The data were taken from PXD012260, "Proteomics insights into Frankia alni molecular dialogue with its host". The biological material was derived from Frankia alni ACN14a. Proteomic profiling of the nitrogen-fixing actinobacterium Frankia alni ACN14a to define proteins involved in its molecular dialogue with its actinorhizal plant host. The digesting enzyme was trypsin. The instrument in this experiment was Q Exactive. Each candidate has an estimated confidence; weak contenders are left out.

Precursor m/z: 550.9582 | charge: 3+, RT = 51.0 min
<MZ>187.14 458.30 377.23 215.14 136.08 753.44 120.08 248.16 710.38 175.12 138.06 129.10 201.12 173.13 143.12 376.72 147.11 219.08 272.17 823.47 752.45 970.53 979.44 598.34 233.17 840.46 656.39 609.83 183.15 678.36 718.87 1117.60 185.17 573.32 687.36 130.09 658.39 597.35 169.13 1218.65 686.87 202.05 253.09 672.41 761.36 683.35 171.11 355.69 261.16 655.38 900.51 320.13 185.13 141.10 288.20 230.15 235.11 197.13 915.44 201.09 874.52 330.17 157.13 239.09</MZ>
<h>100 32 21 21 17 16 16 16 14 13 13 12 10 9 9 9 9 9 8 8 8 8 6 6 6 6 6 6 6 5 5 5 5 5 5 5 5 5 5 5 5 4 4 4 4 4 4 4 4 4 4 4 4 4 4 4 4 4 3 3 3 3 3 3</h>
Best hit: TLAM[+15.9949]TFFIHDPITK
Estimated confidence: very strong, 99%
Runners-up: none close
Monoisotopic mass: 1649.8487 Da
Precursor mass error: +2.5 ppm
Matched intensity: 56%
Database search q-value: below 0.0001
Precursor neutral mass: 1649.853 Da
Residues the ladder does not order: T1-L2, P11-I12
Fragment annotation: 187.14 [a_2]; 458.30 [y_4]; 215.14 [b_2]; 120.08 [immonium F]; 248.16 [y_2]; 710.38 [y_6]; 129.10 [y_1-H2O]; 147.11 [y_1]; 219.08 [int. AM[+15.9949]]; 823.47 [y_7]; 970.53 [y_8]; 233.17 [int. FI-CO]; 609.83 [y_10²⁺]; 718.87 [y_12²⁺]; 1117.60 [y_9]; 573.32 [y_5]; 130.09 [y_1-NH3]; 1218.65 [y_10]; 686.87 [y_12-CH4SO²⁺]; 253.09 [int. HD]; 683.35 [y_11²⁺]; 355.69 [y_6²⁺]; 261.16 [int. FI]; 320.13 [int. AM[+15.9949]T]; 185.13 [int. LA]; 230.15 [y_2-H2O]; 197.13 [b_2-H2O]; 157.13 [int. LA-CO]